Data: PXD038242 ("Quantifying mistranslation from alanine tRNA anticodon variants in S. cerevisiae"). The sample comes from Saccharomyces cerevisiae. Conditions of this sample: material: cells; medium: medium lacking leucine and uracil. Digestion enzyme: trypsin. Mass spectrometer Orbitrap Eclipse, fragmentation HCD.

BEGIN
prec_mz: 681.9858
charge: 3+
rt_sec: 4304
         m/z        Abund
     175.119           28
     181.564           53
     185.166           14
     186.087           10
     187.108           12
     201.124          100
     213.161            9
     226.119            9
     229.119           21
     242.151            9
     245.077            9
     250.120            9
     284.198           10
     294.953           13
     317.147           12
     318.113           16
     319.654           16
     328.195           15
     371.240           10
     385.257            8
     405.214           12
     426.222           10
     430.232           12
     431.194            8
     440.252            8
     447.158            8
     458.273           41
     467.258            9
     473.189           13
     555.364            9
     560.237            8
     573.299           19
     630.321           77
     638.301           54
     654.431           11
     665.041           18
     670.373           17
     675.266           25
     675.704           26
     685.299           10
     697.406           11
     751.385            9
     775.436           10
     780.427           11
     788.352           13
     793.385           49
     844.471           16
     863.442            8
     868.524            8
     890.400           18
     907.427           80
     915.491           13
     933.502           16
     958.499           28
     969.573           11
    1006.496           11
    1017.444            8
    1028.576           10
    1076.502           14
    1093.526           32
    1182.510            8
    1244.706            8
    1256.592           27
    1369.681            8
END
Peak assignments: y1 175.119; y3 371.240; y4 458.273; y5 573.299; y6 630.321; y7 793.385; y8 907.427; y9 1006.496; y10 1093.526; y11 1256.592; y12 1369.681; b2 229.119; b4 473.189; b6 675.266; b7 788.352; y8-NH3 890.400; y10-NH3 1076.502; a2 201.124; internal SV 187.108; internal ED 245.077; internal DMA 318.113; internal DMAL 431.194; internal EDMA 447.158
Best hit: DIEDMALYSVNYGDSPVR
Chance of being right: 99%
Mods: none
Elemental formula: C88H134N22O32S
Calculated mass: 2042.9255 Da
Precursor error: +4.9 ppm
Cleavages seen: 13 of 17
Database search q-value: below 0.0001
Protein's organism: Saccharomyces cerevisiae
Measured neutral mass: 2042.936 Da